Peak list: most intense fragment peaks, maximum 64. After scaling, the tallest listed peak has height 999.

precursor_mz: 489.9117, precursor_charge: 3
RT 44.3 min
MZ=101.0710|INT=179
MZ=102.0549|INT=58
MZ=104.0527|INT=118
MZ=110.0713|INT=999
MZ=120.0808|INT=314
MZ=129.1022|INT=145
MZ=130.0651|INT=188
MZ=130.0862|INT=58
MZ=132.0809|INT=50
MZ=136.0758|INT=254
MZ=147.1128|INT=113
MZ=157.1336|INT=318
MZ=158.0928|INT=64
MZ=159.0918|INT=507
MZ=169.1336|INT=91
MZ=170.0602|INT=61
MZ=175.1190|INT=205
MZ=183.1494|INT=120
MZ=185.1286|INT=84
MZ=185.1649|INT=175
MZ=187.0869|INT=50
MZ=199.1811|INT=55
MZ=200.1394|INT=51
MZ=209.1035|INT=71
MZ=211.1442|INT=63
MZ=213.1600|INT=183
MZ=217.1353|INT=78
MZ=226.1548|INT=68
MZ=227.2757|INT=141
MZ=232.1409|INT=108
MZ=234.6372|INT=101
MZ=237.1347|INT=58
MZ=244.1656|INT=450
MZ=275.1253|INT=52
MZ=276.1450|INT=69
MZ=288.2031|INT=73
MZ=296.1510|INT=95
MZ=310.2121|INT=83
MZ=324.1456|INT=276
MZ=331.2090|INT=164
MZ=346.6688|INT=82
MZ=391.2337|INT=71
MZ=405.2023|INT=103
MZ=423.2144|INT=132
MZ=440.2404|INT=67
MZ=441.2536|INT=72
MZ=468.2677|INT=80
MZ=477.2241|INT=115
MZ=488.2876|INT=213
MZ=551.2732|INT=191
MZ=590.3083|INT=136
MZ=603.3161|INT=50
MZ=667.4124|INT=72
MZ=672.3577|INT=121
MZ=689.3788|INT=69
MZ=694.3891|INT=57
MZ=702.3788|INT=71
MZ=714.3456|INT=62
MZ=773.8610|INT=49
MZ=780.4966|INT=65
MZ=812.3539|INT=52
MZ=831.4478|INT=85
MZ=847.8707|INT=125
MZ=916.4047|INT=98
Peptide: HWVQWQDPFPK
Confidence in the match: firm, 99%
PTMs: none; Molecular formula: C72H94N18O16; Precursor mass error: +2.6 ppm; Explained intensity: 47%; Measured neutral mass: 1466.713 Da
Fragment annotation:
ion	m/z
y(1) +K	147.1128
y(2) +P	244.1656
y(3) +F	391.2337
y(4) +P	488.2876
y(5) +D	603.3161
b(2) +HW	324.1456
b(3) +V	423.2144
b(4) +Q	551.2732
y(1)-H2O	129.1022
y(1)-NH3	130.0862
y(2)-H2O	226.1548
y(6)-NH3	714.3456
b(3)-H2O	405.2023
a(2)	296.1510
immonium Q	101.0710
immonium H	110.0713
immonium F	120.0808
immonium W	159.0918

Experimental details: Proteolysis: trypsin. The spectra were recorded with HCD fragmentation.